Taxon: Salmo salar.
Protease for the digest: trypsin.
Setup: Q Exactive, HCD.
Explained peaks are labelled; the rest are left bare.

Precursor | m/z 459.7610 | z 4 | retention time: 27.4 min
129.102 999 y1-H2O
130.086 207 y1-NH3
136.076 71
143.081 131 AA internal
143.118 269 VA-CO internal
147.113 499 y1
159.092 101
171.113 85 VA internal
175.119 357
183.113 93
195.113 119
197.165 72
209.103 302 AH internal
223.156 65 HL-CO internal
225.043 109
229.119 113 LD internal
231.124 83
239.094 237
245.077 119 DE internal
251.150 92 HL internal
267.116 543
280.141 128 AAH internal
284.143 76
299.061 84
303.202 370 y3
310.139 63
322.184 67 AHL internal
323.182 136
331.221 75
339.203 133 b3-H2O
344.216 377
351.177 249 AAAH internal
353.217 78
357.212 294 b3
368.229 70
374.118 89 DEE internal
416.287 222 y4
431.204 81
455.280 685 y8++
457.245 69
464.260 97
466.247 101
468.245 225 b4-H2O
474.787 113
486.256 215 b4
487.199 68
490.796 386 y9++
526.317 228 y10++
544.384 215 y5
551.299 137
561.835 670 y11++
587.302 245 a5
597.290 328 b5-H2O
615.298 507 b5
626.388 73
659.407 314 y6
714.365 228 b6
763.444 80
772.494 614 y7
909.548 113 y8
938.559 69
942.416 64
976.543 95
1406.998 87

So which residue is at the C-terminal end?
K (lysine).

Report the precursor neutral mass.
Take the m/z, subtract 1.00728, multiply what remains by 4, and you get 1835.015 Da.

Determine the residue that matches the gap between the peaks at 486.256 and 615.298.
Observed difference: 129.042. Matching residue: glutamate (E). Residue mass: 129.043.

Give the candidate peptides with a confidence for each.
KLDEEVAAAHLDKLGVK (confidence 99%)

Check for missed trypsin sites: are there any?
2, after K1 and K13.

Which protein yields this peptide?
adenosylhomocysteinase (ahcy, B5DGE0), residues 390 to 406.

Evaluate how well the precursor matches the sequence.
Expected m/z 459.7611; deviation -0.2 ppm.